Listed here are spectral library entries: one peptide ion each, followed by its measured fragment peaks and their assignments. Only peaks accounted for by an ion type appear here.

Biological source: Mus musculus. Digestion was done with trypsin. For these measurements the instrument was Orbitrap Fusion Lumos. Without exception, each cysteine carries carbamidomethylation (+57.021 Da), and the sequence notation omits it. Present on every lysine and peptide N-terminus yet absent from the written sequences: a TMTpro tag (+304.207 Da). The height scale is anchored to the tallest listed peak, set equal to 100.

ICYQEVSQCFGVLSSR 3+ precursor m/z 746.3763
pico 101.071 intens. 27 = Imm-Q, pico 102.056 intens. 15 = Imm-E, pico 120.081 intens. 31 = Imm-F, pico 136.076 intens. 90 = Imm-Y,
pico 158.093 intens. 11 = y1-NH3, pico 175.120 intens. 28 = y1, pico 216.098 intens. 11 = internal-SQ, pico 258.109 intens. 11 = internal-QE,
pico 305.215 intens. 41 = intact tag, pico 332.157 intens. 11 = y3-NH3, pico 349.187 intens. 17 = y3, pico 365.130 intens. 11 = internal-CFG,
pico 390.306 intens. 35 = a1, pico 418.301 intens. 100 = b1, pico 462.272 intens. 21 = y4, pico 578.331 intens. 85 = b2,
pico 618.358 intens. 42 = y6, pico 713.405 intens. 12 = a3, pico 741.392 intens. 32 = b3, pico 765.432 intens. 26 = y7,
pico 869.452 intens. 26 = b4, pico 925.462 intens. 20 = y8, pico 926.465 intens. 23 = y8 isotope, pico 998.494 intens. 28 = b5,
pico 999.505 intens. 29 = b5 isotope, pico 1140.555 intens. 21 = y10, pico 1141.554 intens. 27 = y10 isotope
ID confidence: 0.99